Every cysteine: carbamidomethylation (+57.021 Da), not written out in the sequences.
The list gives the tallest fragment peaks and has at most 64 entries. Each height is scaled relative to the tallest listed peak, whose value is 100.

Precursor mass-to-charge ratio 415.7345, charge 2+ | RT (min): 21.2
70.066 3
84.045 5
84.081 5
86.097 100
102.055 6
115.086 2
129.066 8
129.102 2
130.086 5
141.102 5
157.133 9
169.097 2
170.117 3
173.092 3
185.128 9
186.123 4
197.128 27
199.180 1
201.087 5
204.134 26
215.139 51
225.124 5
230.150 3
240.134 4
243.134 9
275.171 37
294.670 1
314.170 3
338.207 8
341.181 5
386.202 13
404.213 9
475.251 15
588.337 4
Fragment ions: none made
First choice: unassigned

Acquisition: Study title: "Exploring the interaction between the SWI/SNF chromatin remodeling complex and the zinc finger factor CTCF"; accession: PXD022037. The specimen is from Homo sapiens. Sample details: strain: WiT49; material: cell lysate immunoprecipitate; genotype: CTCF overexpression; treatment: anti-CTCF immunoprecipitation; lysate pretreatment: none. Digestion protease: trypsin. MS2 spectra: HCD, acquired on Q Exactive HF.